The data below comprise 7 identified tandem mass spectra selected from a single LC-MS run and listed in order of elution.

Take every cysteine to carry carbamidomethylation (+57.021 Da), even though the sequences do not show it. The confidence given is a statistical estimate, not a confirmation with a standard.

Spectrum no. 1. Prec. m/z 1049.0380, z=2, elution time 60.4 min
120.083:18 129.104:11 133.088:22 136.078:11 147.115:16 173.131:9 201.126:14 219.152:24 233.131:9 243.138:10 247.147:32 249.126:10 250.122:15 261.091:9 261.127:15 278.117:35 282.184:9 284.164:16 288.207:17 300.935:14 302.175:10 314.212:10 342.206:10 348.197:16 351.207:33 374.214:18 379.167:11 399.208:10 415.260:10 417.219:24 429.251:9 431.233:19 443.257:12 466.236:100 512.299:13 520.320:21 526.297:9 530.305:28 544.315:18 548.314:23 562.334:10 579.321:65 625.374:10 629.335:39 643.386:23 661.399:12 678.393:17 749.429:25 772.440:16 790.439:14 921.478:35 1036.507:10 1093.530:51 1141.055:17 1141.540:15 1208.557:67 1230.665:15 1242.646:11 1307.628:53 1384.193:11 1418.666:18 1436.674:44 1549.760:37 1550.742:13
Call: VFTSLLEVDGDGDAVLN[Deamidated]GFK
Conf.: secure
Calculated mass: 2096.0314 Da
Explained intensity: 70%
Precursor neutral mass: 2096.061 Da
Labelled peaks:
120.083 18 immonium F
129.104 11 y1-H2O
133.088 22 unassigned
136.078 11 unassigned
147.115 16 y1
173.131 9 internal SL-CO
201.126 14 internal SL
219.152 24 a2
233.131 9 unassigned
243.138 10 internal LE
247.147 32 b2
249.126 10 internal FT
250.122 15 unassigned
261.091 9 unassigned
261.127 15 unassigned
278.117 35 unassigned
282.184 9 unassigned
284.164 16 internal TSL-H2O
288.207 17 unassigned
300.935 14 unassigned
302.175 10 internal TSL
314.212 10 internal SLL
342.206 10 internal LEV
348.197 16 b3
351.207 33 y3
374.214 18 unassigned
379.167 11 unassigned
399.208 10 unassigned
415.260 10 internal TSLL
417.219 24 b4-H2O
429.251 9 unassigned
431.233 19 unassigned
443.257 12 internal SLLE
466.236 100 y4
512.299 13 unassigned
520.320 21 a5
526.297 9 unassigned
530.305 28 b5-H2O
544.315 18 unassigned
548.314 23 b5
562.334 10 unassigned
579.321 65 y5
625.374 10 unassigned
629.335 39 unassigned
643.386 23 b6-H2O
661.399 12 b6
678.393 17 y6
749.429 25 y7
772.440 16 b7-H2O
790.439 14 b7
921.478 35 y9
1036.507 10 y10
1093.530 51 y11
1141.055 17 unassigned
1141.540 15 unassigned
1208.557 67 y12
1230.665 15 unassigned
1242.646 11 unassigned
1307.628 53 y13
1384.193 11 unassigned
1418.666 18 y14-H2O
1436.674 44 y14
1549.760 37 y15
1550.742 13 unassigned

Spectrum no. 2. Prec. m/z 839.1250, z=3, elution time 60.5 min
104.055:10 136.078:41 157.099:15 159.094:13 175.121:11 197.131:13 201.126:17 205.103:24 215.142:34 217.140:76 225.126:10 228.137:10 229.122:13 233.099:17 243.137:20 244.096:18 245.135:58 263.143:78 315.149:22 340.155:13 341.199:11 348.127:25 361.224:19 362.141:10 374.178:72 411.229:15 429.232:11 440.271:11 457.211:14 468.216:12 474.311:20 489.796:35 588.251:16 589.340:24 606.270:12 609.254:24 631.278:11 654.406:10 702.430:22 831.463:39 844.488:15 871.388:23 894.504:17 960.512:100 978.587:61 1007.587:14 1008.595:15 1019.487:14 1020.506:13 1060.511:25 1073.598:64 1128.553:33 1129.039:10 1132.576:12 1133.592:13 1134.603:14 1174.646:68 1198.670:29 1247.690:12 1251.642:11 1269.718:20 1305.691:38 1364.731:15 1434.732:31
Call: ELDQYLDAALLAGYPQVTIVHGK as its M+1 isotope
Conf.: probable
Calculated mass: 2513.3166 Da
Explained intensity: 21%
Precursor neutral mass: 2514.353 Da (M+1 peak)
Labelled peaks:
104.055 10 unassigned
136.078 41 immonium Y
157.099 15 unassigned
159.094 13 unassigned
175.121 11 unassigned
197.131 13 unassigned
201.126 17 unassigned
205.103 24 unassigned
215.142 34 a2
217.140 76 unassigned
225.126 10 b2-H2O
228.137 10 unassigned
229.122 13 unassigned
233.099 17 unassigned
243.137 20 b2
244.096 18 unassigned
245.135 58 unassigned
263.143 78 unassigned
315.149 22 unassigned
340.155 13 b3-H2O
341.199 11 y3
348.127 25 unassigned
361.224 19 unassigned
362.141 10 unassigned
374.178 72 unassigned
411.229 15 unassigned
429.232 11 unassigned
440.271 11 y4
457.211 14 unassigned
468.216 12 b4-H2O
474.311 20 unassigned
489.796 35 y9++
588.251 16 unassigned
589.340 24 unassigned
606.270 12 unassigned
609.254 24 unassigned
631.278 11 b5-H2O
654.406 10 y6
702.430 22 unassigned
831.463 39 unassigned
844.488 15 unassigned
871.388 23 unassigned
894.504 17 unassigned
960.512 100 unassigned
978.587 61 y9
1007.587 14 unassigned
1008.595 15 unassigned
1019.487 14 b9
1020.506 13 unassigned
1060.511 25 unassigned
1073.598 64 unassigned
1128.553 33 unassigned
1129.039 10 unassigned
1132.576 12 b10
1133.592 13 unassigned
1134.603 14 unassigned
1174.646 68 unassigned
1198.670 29 y11
1247.690 12 unassigned
1251.642 11 unassigned
1269.718 20 y12
1305.691 38 unassigned
1364.731 15 unassigned
1434.732 31 unassigned

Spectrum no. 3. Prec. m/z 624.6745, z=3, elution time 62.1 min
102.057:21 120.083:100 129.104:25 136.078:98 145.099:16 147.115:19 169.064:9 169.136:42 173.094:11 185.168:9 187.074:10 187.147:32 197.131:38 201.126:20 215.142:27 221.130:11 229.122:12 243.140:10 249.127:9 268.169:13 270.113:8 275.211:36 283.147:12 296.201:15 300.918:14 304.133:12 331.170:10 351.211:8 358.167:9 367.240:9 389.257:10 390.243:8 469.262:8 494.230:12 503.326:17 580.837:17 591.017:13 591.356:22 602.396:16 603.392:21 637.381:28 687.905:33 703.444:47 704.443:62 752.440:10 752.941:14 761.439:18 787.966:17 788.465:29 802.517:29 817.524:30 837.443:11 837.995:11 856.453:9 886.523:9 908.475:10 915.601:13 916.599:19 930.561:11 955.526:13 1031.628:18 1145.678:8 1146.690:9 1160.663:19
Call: EGYFTLEDVLTTLNKK as its M+1 isotope
Conf.: secure
Calculated mass: 1869.9724 Da
Explained intensity: 58%
Precursor neutral mass: 1871.002 Da (M+1 peak)
Labelled peaks:
102.057 21 a1
120.083 100 immonium F
129.104 25 y1-H2O
136.078 98 immonium Y
145.099 16 unassigned
147.115 19 y1
169.064 9 b2-H2O
169.136 42 unassigned
173.094 11 unassigned
185.168 9 unassigned
187.074 10 b2
187.147 32 internal TL-CO
197.131 38 internal TL-H2O
201.126 20 unassigned
215.142 27 internal TL
221.130 11 internal FT-CO
229.122 12 unassigned
243.140 10 unassigned
249.127 9 internal FT
268.169 13 unassigned
270.113 8 unassigned
275.211 36 y2
283.147 12 unassigned
296.201 15 unassigned
300.918 14 unassigned
304.133 12 unassigned
331.170 10 unassigned
351.211 8 unassigned
358.167 9 internal LED
367.240 9 unassigned
389.257 10 y3
390.243 8 unassigned
469.262 8 unassigned
494.230 12 unassigned
503.326 17 unassigned
580.837 17 y10++
591.017 13 unassigned
591.356 22 unassigned
602.396 16 unassigned
603.392 21 y5
637.381 28 y11++
687.905 33 y12++
703.444 47 unassigned
704.443 62 y6
752.440 10 y13-H2O++
752.941 14 y13-H2O++ iso1
761.439 18 y13++
787.966 17 unassigned
788.465 29 unassigned
802.517 29 unassigned
817.524 30 y7
837.443 11 unassigned
837.995 11 unassigned
856.453 9 unassigned
886.523 9 unassigned
908.475 10 unassigned
915.601 13 unassigned
916.599 19 y8
930.561 11 unassigned
955.526 13 unassigned
1031.628 18 y9
1145.678 8 unassigned
1146.690 9 unassigned
1160.663 19 y10

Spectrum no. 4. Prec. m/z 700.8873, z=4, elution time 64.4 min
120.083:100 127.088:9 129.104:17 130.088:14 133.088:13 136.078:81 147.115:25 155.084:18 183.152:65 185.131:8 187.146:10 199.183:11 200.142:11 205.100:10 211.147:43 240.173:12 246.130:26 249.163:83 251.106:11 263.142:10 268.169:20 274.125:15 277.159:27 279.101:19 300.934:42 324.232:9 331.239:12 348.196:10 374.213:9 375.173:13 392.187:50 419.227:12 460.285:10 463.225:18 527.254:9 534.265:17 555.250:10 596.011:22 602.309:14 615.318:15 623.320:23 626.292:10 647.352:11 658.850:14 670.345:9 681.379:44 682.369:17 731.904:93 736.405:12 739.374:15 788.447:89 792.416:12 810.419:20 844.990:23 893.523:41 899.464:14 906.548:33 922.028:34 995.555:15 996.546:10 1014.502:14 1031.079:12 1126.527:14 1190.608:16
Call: YIDYLAAFGPIITGFNHPHIVEAIK as its M+1 isotope
Conf.: secure
Calculated mass: 2798.4796 Da
Explained intensity: 74%
Precursor neutral mass: 2799.520 Da (M+1 peak)
Labelled peaks:
120.083 100 immonium F
127.088 9 internal GP-CO
129.104 17 y1-H2O
130.088 14 y1-NH3
133.088 13 unassigned
136.078 81 immonium Y
147.115 25 y1
155.084 18 internal GP
183.152 65 internal PI-CO
185.131 8 internal LA
187.146 10 unassigned
199.183 11 unassigned
200.142 11 unassigned
205.100 10 internal FG
211.147 43 internal PI
240.173 12 unassigned
246.130 26 unassigned
249.163 83 a2
251.106 11 internal DY-CO
263.142 10 unassigned
268.169 20 internal GPI
274.125 15 unassigned
277.159 27 b2
279.101 19 internal DY
300.934 42 unassigned
324.232 9 internal PII
331.239 12 y3
348.196 10 internal YLA
374.213 9 unassigned
375.173 13 unassigned
392.187 50 b3
419.227 12 unassigned
460.285 10 y4
463.225 18 internal DYLA
527.254 9 a4
534.265 17 unassigned
555.250 10 b4
596.011 22 y16+++
602.309 14 unassigned
615.318 15 unassigned
623.320 23 unassigned
626.292 10 unassigned
647.352 11 unassigned
658.850 14 unassigned
670.345 9 unassigned
681.379 44 y12++
682.369 17 unassigned
731.904 93 y13++
736.405 12 unassigned
739.374 15 b6
788.447 89 y14++
792.416 12 unassigned
810.419 20 b7
844.990 23 y15++
893.523 41 y16++
899.464 14 unassigned
906.548 33 y8
922.028 34 y17++
995.555 15 y18++
996.546 10 unassigned
1014.502 14 b9
1031.079 12 y19++
1126.527 14 unassigned
1190.608 16 unassigned

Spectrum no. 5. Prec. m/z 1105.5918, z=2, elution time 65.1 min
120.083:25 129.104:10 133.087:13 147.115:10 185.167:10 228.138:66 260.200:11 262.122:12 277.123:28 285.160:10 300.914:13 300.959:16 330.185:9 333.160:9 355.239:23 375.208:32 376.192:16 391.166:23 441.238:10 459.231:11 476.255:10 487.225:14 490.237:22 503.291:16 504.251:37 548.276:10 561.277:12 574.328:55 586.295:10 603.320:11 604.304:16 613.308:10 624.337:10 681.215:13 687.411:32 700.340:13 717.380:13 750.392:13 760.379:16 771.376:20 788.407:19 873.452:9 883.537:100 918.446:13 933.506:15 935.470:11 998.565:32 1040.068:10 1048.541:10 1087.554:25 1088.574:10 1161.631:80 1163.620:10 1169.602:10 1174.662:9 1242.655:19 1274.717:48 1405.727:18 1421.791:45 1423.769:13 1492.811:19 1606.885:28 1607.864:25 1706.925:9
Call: LNFEVNAFIYDPVIAQDLK as its M+1 isotope
Conf.: secure
Calculated mass: 2208.1467 Da
Explained intensity: 69%
Precursor neutral mass: 2209.169 Da (M+1 peak)
Labelled peaks:
120.083 25 immonium F
129.104 10 y1-H2O
133.087 13 unassigned
147.115 10 y1
185.167 10 unassigned
228.138 66 b2
260.200 11 y2
262.122 12 internal NF
277.123 28 internal FE
285.160 10 internal VNA
300.914 13 unassigned
300.959 16 unassigned
330.185 9 unassigned
333.160 9 internal NAF
355.239 23 unassigned
375.208 32 b3
376.192 16 internal FEV
391.166 23 internal NFE
441.238 10 unassigned
459.231 11 unassigned
476.255 10 a4
487.225 14 b4-NH3
490.237 22 internal NFEV
503.291 16 y4
504.251 37 b4
548.276 10 unassigned
561.277 12 unassigned
574.328 55 y5
586.295 10 b5-NH3
603.320 11 b5
604.304 16 unassigned
613.308 10 unassigned
624.337 10 unassigned
681.215 13 unassigned
687.411 32 y6
700.340 13 b6-NH3
717.380 13 unassigned
750.392 13 unassigned
760.379 16 unassigned
771.376 20 b7-NH3
788.407 19 b7
873.452 9 unassigned
883.537 100 y8
918.446 13 b8-NH3
933.506 15 unassigned
935.470 11 b8
998.565 32 y9
1040.068 10 unassigned
1048.541 10 unassigned
1087.554 25 unassigned
1088.574 10 unassigned
1161.631 80 y10
1163.620 10 unassigned
1169.602 10 unassigned
1174.662 9 unassigned
1242.655 19 unassigned
1274.717 48 y11
1405.727 18 unassigned
1421.791 45 y12
1423.769 13 unassigned
1492.811 19 y13
1606.885 28 y14
1607.864 25 unassigned
1706.925 9 b15

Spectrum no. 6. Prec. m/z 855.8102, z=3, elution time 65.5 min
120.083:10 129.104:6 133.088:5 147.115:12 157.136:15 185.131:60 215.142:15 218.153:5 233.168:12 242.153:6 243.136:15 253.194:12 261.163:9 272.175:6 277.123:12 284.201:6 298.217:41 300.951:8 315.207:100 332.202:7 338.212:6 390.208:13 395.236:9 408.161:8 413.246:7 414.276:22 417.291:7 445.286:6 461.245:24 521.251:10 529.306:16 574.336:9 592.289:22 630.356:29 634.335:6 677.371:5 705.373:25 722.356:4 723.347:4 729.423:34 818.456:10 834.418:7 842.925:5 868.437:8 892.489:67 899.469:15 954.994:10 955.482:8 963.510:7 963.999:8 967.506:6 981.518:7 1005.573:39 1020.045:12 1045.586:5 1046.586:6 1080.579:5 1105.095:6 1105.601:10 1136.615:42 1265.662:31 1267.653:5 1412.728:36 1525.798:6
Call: ELLGLLQLQLDLQDHYSELAPR as its M+1 isotope
Conf.: probable
Calculated mass: 2563.3646 Da
Explained intensity: 14%
Precursor neutral mass: 2564.409 Da (M+1 peak)
Labelled peaks:
120.083 10 unassigned
129.104 6 unassigned
133.088 5 unassigned
147.115 12 unassigned
157.136 15 unassigned
185.131 60 unassigned
215.142 15 a2
218.153 5 unassigned
233.168 12 unassigned
242.153 6 unassigned
243.136 15 b2
253.194 12 unassigned
261.163 9 unassigned
272.175 6 y2
277.123 12 unassigned
284.201 6 unassigned
298.217 41 unassigned
300.951 8 unassigned
315.207 100 unassigned
332.202 7 unassigned
338.212 6 b3-H2O
390.208 13 unassigned
395.236 9 b4-H2O
408.161 8 unassigned
413.246 7 b4
414.276 22 unassigned
417.291 7 unassigned
445.286 6 unassigned
461.245 24 unassigned
521.251 10 unassigned
529.306 16 unassigned
574.336 9 unassigned
592.289 22 unassigned
630.356 29 unassigned
634.335 6 unassigned
677.371 5 unassigned
705.373 25 unassigned
722.356 4 y12++
723.347 4 unassigned
729.423 34 unassigned
818.456 10 unassigned
834.418 7 y14-NH3++
842.925 5 y14++
868.437 8 unassigned
892.489 67 unassigned
899.469 15 y15++
954.994 10 y16-NH3++
955.482 8 y8-NH3
963.510 7 y16++
963.999 8 unassigned
967.506 6 unassigned
981.518 7 unassigned
1005.573 39 unassigned
1020.045 12 y17++
1045.586 5 unassigned
1046.586 6 unassigned
1080.579 5 unassigned
1105.095 6 y19++
1105.601 10 y19++ iso1
1136.615 42 unassigned
1265.662 31 unassigned
1267.653 5 unassigned
1412.728 36 unassigned
1525.798 6 unassigned

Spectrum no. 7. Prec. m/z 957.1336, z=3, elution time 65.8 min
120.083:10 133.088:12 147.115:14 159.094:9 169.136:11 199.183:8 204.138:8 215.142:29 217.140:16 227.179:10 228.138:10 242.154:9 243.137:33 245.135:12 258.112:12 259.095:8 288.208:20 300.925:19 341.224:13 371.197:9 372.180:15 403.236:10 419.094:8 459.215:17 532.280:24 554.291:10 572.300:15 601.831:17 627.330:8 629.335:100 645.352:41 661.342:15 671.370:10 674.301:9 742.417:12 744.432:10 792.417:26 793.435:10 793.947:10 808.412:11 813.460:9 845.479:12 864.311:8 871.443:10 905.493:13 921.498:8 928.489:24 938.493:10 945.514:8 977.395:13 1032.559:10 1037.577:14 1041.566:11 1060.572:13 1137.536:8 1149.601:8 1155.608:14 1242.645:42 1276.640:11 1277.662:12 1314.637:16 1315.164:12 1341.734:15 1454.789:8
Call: TEQSCEEIIQELMSESQTVIEQQK as its M+2 isotope
Conf.: probable
Calculated mass: 2866.3212 Da
Explained intensity: 16%
Precursor neutral mass: 2868.379 Da (M+2 peak)
Labelled peaks:
120.083 10 unassigned
133.088 12 unassigned
147.115 14 y1
159.094 9 unassigned
169.136 11 unassigned
199.183 8 unassigned
204.138 8 unassigned
215.142 29 unassigned
217.140 16 unassigned
227.179 10 unassigned
228.138 10 unassigned
242.154 9 unassigned
243.137 33 unassigned
245.135 12 unassigned
258.112 12 unassigned
259.095 8 unassigned
288.208 20 unassigned
300.925 19 unassigned
341.224 13 unassigned
371.197 9 unassigned
372.180 15 unassigned
403.236 10 y3
419.094 8 unassigned
459.215 17 unassigned
532.280 24 y4
554.291 10 unassigned
572.300 15 unassigned
601.831 17 unassigned
627.330 8 unassigned
629.335 100 unassigned
645.352 41 y5
661.342 15 unassigned
671.370 10 unassigned
674.301 9 unassigned
742.417 12 unassigned
744.432 10 y6
792.417 26 unassigned
793.435 10 unassigned
793.947 10 unassigned
808.412 11 unassigned
813.460 9 unassigned
845.479 12 y7
864.311 8 b7
871.443 10 unassigned
905.493 13 unassigned
921.498 8 unassigned
928.489 24 unassigned
938.493 10 unassigned
945.514 8 unassigned
977.395 13 b8
1032.559 10 unassigned
1037.577 14 unassigned
1041.566 11 unassigned
1060.572 13 y9
1137.536 8 unassigned
1149.601 8 unassigned
1155.608 14 unassigned
1242.645 42 unassigned
1276.640 11 y11
1277.662 12 unassigned
1314.637 16 unassigned
1315.164 12 unassigned
1341.734 15 unassigned
1454.789 8 unassigned

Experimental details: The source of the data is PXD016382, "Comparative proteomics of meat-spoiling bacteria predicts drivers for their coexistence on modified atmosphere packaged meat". Experimental condition: material: bacterial cells; medium: meat simulation medium; time: exponential growth phase. Protein digestion was performed with trypsin. Which instrument and fragmentation? Q Exactive HF-X and HCD.